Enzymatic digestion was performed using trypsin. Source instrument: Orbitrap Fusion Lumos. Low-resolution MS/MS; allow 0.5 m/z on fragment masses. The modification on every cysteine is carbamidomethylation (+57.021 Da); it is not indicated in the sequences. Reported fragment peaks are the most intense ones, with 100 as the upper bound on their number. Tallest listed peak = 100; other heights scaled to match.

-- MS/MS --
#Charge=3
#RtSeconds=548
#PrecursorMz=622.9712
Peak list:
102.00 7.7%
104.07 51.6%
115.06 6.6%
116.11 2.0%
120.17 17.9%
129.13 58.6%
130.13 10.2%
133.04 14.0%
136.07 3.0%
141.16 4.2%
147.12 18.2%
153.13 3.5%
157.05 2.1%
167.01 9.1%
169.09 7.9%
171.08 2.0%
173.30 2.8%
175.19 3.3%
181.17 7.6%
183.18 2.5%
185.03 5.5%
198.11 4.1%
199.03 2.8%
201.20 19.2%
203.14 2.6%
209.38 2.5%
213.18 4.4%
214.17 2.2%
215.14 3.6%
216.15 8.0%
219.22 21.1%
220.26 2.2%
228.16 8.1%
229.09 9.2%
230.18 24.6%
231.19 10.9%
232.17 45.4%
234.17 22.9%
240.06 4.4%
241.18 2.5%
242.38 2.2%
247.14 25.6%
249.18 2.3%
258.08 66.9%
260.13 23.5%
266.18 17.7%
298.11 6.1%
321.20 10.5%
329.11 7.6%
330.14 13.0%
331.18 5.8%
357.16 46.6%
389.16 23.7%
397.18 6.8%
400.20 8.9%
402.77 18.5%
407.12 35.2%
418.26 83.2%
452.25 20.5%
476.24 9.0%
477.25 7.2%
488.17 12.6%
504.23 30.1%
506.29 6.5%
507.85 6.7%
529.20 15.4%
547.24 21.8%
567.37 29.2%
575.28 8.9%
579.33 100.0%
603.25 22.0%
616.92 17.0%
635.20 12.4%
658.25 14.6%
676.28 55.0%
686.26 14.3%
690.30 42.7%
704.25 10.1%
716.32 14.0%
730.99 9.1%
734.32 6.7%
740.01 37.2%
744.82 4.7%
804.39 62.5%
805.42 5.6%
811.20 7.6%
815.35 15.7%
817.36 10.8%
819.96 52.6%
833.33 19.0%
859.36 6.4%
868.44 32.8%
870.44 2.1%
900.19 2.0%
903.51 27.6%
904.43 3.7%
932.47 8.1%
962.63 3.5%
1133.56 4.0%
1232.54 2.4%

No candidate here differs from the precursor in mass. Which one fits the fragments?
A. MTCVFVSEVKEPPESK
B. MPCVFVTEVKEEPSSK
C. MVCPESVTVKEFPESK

Option B. Matching the b and y ions to the spectrum gives 7 for A, 25 for B and 11 for C.

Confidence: 99%
Marked peaks:
| m/z | ion |
|---|---|
| 579.33 | y15+++ |
| 418.26 | y4 |
| 804.39 | y7 |
| 129.13 | y1-H2O |
| 676.28 | y6 |
| 819.96 | y14++ |
| 104.07 | immonium M |
| 690.30 | y12++ |
| 740.01 | y13++ |
| 868.44 | y15++ |
| 567.37 | y10++ |
| 903.51 | y8 |
| 389.16 | b3 |
| 234.17 | y2 |
| 547.24 | y5 |
| 452.25 | y8++ |
| 201.20 | a2 |
| 402.77 | y7++ |
| 147.12 | y1 |
| 120.17 | immonium F |
| 616.92 | y11++ |
| 529.20 | y5-H2O |
| 658.25 | y6-H2O |
| 716.32 | b6-H2O or b12-H2O++ |
| 488.17 | b4 |
| 635.20 | b5 |
| 817.36 | b14++ or b7-H2O |
| 321.20 | y3 |
| 229.09 | b2 |
| 730.99 | y13-H2O++ |
| 400.20 | y4-H2O |
| 216.15 | y2-H2O |
| 734.32 | b6 |
| 805.42 | y7 isotope |
| 1133.56 | y10 |
| 904.43 | y8 isotope |
| 1232.54 | y11 |